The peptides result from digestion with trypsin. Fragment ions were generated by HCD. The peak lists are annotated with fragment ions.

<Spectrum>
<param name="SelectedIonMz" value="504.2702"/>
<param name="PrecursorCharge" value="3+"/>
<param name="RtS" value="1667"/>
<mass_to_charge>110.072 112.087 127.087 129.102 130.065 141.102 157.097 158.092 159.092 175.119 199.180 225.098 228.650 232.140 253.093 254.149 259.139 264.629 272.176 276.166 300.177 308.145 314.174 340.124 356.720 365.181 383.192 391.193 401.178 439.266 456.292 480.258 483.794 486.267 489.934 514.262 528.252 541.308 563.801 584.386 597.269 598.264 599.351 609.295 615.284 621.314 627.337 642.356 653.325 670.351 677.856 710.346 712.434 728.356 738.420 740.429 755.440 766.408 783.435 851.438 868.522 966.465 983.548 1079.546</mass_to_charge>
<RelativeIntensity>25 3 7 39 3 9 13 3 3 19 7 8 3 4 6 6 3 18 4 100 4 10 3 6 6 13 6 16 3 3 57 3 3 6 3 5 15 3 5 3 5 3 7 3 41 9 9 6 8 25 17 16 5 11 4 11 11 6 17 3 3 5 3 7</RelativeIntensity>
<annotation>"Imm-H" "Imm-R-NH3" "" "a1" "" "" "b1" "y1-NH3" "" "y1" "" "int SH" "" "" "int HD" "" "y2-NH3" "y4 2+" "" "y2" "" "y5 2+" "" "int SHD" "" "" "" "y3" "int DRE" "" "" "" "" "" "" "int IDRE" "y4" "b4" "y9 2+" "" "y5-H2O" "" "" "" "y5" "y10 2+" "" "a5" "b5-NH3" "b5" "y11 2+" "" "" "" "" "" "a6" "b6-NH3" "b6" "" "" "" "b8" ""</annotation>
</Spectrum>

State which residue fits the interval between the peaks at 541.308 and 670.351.
They sit 129.043 apart, and that matches glutamate (E) (residue mass 129.043).

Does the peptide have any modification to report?
Yes, this peptide has carbamylation on the N-terminus.

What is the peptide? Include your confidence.
(+43.01)-LIDREIISHDTR (prob. 99%)

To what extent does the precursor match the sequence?
Calculation gives m/z 504.2706, hence an error of -0.8 ppm.

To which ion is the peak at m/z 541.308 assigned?
Assignment for m/z 541.308: b4, i.e. the first 4 residues (LIDR), charge 1+.